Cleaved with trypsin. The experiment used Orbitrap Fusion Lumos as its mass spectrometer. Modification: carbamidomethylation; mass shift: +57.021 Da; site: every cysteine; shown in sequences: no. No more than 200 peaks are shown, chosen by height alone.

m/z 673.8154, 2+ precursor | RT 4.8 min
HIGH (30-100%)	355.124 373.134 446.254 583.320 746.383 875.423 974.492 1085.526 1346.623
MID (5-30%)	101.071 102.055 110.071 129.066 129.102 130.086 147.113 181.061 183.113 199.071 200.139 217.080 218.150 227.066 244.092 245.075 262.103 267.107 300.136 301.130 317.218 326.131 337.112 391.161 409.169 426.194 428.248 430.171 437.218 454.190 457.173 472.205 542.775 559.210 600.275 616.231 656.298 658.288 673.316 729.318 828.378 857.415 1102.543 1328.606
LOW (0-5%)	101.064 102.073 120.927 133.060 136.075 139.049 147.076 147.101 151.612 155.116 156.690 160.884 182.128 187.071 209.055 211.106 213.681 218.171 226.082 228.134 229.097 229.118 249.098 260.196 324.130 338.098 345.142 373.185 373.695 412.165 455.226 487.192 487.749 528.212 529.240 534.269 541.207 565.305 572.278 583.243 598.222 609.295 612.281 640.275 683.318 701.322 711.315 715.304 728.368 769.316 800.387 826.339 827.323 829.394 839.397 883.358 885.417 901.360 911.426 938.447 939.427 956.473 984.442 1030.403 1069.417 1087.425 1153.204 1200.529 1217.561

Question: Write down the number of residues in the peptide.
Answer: Length: 11 residues.

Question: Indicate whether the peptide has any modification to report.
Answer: No modification to report.

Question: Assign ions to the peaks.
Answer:
* 875.423 = y7
* 1346.623 = prec
* 355.124 = b3-18
* 974.492 = y8
* 746.383 = y6
* 1085.526 = y9-17
* 583.320 = y5
* 446.254 = y4
* 373.134 = b3
* 101.071 = immonium Q
* 227.066 = b2-18
* 244.092 = internal DQ
* 857.415 = y7-18
* 147.113 = y1
* 317.218 = y3
* 542.775 = y9-18^2
* 129.102 = y1-18
* 430.171 = internal EYH
* 130.086 = y1-17
* 110.071 = immonium H
* 454.190 = b4-18
* 245.075 = b2
* 428.248 = y4-18
* 102.055 = a1
* 1102.543 = y9
* 559.210 = internal EYHE
* 267.107 = internal HE
* 301.130 = internal YH
* 472.205 = b4
* 200.139 = internal QV-28
* 217.080 = a2
* 883.358 = b7-18
* 260.196 = y2
* 565.305 = y5-18
* 728.368 = y6-18
* 1069.417 = b9-18
* 956.473 = y8-18
* 229.118 = internal VE
* 345.142 = a3
* 487.192 = internal YHEG
* 211.106 = internal VE-18
* 324.130 = internal HEG
* 487.749 = y8^2
* 1087.425 = b9
* 529.240 = internal VEYH
* 1200.529 = b10
* 583.243 = b5-18
* 1217.561 = y10
* 609.295 = y10^2
* 228.134 = internal QV
* 373.695 = y6^2
* 901.360 = b7
* 136.075 = immonium Y
* 249.098 = internal HE-18
* 1030.403 = b8
* 187.071 = internal EG
* 102.073 = immonium Q M+1

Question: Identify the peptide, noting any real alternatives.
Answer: EDQVEYHEGLK
Chance of being right: 99%
Competing matches: -

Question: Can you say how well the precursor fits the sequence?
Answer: The calculated value is m/z 673.8148, and the resulting error is +0.9 ppm.

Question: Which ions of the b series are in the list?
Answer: b2, b3, b4, b7, b8, b9 and b10.